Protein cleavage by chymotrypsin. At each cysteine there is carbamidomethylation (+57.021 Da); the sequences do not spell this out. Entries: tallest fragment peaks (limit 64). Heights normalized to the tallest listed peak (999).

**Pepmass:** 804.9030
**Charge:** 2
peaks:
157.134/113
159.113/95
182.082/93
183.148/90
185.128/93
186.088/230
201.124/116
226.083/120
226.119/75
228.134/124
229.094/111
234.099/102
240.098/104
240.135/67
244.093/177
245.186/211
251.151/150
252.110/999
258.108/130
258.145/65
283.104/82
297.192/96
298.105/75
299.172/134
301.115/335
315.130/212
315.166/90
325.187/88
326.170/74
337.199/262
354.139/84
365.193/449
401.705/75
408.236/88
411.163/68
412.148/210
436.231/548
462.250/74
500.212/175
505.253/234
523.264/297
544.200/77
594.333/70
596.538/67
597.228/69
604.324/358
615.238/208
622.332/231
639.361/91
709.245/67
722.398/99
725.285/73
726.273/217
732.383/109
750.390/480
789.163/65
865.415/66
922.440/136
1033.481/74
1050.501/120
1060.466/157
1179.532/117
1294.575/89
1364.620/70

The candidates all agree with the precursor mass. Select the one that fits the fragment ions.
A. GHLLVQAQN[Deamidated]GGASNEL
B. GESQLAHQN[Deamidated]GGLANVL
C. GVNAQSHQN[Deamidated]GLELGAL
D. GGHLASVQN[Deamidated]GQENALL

The peptide is GGHLASVQN[Deamidated]GQENALL (D).

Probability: 0.99
Peak assignments:
157.13  internal-LA-CO
185.13  internal-LA
186.09  internal-GQ
228.13  internal-VQ
234.10  b3-H2O
240.10  internal-QE-H2O
240.14  internal-ASV-H2O
244.09  internal-QN[Deamidated]
245.19  y2
251.15  internal-HL
252.11  b3
258.11  internal-QE
258.15  internal-ASV
299.17  internal-NAL
301.12  internal-QN[Deamidated]G
315.13  internal-GQE
315.17  internal-SVQ
337.20  a4
365.19  b4
408.24  a5
436.23  b5
505.25  b6-H2O
523.26  b6
594.33  a7
604.32  b7-H2O
622.33  b7
722.40  a8
732.38  b8-H2O
750.39  b8
865.42  b9
922.44  b10
1050.50  b11
1179.53  b12
1364.62  b14